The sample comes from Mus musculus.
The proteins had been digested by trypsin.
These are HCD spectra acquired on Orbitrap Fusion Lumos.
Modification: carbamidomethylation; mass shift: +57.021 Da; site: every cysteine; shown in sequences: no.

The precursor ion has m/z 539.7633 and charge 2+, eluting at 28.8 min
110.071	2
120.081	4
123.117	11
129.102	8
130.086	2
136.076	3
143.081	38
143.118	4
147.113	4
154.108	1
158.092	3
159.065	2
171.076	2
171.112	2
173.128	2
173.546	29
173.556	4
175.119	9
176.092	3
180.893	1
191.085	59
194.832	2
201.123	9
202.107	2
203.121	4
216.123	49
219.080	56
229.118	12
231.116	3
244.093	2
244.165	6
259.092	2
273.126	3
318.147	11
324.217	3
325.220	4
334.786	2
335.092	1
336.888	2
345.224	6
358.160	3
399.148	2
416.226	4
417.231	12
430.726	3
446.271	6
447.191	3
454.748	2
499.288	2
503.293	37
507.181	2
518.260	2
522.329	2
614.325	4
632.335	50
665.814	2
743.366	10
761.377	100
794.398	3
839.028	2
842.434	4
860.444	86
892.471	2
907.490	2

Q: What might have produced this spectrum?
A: SMVEEGTGLR (confident, 99%)

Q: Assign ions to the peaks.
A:
mz,ion
761.377,y7
860.444,y8
191.085,a2
219.080,b2
632.335,y6
503.293,y5
229.118,int. VE
318.147,b3
743.366,y7-H2O
175.119,y1
201.123,int. VE-CO
345.224,y3
446.271,y4
203.121,int. MV-CO
614.325,y6-H2O
842.434,y8-H2O
143.118,int. GL-CO
358.160,int. VEE
158.092,y1-NH3
430.726,y8 2+
231.116,int. MV
447.191,b4
171.112,int. GL
259.092,int. EE

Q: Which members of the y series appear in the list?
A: y1, y3, y4, y5, y6, y7 and y8.

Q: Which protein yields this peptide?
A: Plectin (Plec, Q9QXS1), residues 4597 to 4606.

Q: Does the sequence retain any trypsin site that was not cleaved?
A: No missed cleavages.

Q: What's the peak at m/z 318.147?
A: The ion b3 gives the peak at m/z 318.147; it corresponds to the first 3 residues (SMV), charge 1+.